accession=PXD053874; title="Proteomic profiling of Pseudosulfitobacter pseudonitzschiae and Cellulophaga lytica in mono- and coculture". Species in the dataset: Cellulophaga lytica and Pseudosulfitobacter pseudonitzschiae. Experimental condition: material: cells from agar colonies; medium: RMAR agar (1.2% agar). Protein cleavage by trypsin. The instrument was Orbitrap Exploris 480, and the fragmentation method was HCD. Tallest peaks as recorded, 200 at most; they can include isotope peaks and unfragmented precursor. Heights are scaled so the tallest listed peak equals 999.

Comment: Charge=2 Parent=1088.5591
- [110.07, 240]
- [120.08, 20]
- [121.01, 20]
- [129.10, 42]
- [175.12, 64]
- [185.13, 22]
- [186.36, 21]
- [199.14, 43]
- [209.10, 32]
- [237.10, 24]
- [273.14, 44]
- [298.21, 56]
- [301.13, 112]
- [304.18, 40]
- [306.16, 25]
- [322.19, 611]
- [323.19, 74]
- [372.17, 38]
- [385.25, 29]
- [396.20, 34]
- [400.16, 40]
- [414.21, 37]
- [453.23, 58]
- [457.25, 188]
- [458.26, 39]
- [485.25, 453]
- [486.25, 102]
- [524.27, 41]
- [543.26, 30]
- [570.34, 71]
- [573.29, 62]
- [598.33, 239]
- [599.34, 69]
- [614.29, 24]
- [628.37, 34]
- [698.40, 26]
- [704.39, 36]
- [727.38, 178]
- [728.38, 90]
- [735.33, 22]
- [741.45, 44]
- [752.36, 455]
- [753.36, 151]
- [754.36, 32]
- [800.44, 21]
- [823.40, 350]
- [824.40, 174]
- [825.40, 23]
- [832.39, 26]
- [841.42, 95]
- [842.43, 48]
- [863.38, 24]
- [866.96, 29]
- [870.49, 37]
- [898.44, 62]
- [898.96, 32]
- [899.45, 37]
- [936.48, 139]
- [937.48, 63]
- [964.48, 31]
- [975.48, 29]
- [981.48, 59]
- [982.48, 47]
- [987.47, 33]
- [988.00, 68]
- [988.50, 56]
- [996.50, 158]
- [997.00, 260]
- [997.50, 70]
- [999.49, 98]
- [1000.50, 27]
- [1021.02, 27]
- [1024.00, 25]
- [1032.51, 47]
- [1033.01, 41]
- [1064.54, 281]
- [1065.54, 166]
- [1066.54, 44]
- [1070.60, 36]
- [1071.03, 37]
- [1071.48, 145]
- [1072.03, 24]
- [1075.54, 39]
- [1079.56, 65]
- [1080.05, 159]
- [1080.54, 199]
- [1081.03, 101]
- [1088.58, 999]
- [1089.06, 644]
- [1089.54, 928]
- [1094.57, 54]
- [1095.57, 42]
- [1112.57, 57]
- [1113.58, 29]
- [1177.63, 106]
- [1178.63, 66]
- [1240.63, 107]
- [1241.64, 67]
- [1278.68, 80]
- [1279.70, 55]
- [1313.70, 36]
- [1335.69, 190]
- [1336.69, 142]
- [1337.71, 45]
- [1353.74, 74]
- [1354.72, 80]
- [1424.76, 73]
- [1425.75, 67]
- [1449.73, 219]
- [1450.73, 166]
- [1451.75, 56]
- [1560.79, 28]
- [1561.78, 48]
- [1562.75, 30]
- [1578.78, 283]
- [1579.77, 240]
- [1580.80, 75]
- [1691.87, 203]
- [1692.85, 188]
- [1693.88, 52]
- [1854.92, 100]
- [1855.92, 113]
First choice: LAHYIENGTIQIAPMAFMR - almost certain
Modifications: none
Formula: C98H154N26O26S2
Monoisotopic mass: 2175.0969 Da
Protein match: PhoH-like protein (Celly_3197, F0REJ9)
Residues: 202-220
Species: Cellulophaga lytica
Measured neutral mass: 2175.104 Da
Peak identities: 175.12 is y1 | 306.16 is y2 | 453.23 is y3 | 524.27 is y4 | 752.36 is y6 | 823.40 is y7 | 936.48 is y8 | 1064.54 is y9 | 1177.63 is y10 | 1278.68 is y11 | 1335.69 is y12 | 1449.73 is y13 | 1578.78 is y14 | 1691.87 is y15 | 1854.92 is y16 | 996.50 is y17++ | 185.13 is b2 | 322.19 is b3 | 485.25 is b4 | 598.33 is b5 | 727.38 is b6 | 841.42 is b7 | 898.44 is b8 | 999.49 is b9 | 1112.57 is b10 | 1240.63 is b11 | 1424.76 is b13 | 735.33 is y6-NH3 | 304.18 is b3-H2O | 981.48 is b9-H2O | 1094.57 is b10-H2O | 457.25 is a4 | 570.34 is a5 | 1079.56 is precursor-H2O++ | 1080.05 is precursor-NH3++ | 209.10 is internal AH | 273.14 is internal HY-CO | 301.13 is internal HY | 372.17 is internal AHY | 414.21 is internal HYI | 543.26 is internal HYIE | 110.07 is Imm-H | 120.08 is Imm-F | 323.19 is b3 13C | 458.26 is a4 13C | 486.25 is b4 13C | 599.34 is b5 13C | 728.38 is b6 13C | 753.36 is y6 13C | 754.36 is y6 13C2 | 824.40 is y7 13C | 825.40 is y7 13C2 | 842.43 is b7 13C | 899.45 is b8 13C | 937.48 is y8 13C | 982.48 is b9-H2O 13C | 997.00 is y17++ 13C | 997.50 is y17++ 13C2 | 1000.50 is b9 13C | 1065.54 is y9 13C | 1066.54 is y9 13C2 | 1095.57 is b10-H2O 13C | 1113.58 is b10 13C | 1178.63 is y10 13C | 1241.64 is b11 13C | 1336.69 is y12 13C | 1425.75 is b13 13C | 1450.73 is y13 13C | 1451.75 is y13 13C2 | 1579.77 is y14 13C | 1692.85 is y15 13C | 1855.92 is y16 13C